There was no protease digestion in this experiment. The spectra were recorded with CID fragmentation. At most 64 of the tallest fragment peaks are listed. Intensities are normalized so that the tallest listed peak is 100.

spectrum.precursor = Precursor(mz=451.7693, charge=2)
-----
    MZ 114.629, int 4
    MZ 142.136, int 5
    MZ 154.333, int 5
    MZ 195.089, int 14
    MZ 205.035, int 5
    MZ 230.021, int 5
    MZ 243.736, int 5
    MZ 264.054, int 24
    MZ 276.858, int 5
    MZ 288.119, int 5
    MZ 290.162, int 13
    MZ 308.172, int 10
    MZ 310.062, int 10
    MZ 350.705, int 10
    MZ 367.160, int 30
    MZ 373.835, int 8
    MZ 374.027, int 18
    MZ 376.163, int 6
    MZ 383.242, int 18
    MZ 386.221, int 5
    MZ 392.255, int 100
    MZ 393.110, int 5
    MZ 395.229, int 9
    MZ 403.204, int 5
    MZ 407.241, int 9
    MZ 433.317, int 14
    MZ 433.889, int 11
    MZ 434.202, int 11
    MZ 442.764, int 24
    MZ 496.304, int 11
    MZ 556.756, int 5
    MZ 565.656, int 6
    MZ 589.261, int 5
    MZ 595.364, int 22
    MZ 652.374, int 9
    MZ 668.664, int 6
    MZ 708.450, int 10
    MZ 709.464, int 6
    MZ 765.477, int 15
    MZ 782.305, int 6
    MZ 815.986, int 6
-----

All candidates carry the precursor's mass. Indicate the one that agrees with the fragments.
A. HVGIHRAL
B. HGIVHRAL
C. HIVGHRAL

The answer is B.

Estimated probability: 0.99
Matched peaks: 442.76: prec-H2O^2, 595.36: y5, 383.24: y7^2, 765.48: y7, 195.09: b2, 290.16: b3-H2O, 496.30: y4, 708.45: y6, 308.17: b3, 350.71: b6^2, 407.24: b4, 386.22: b7^2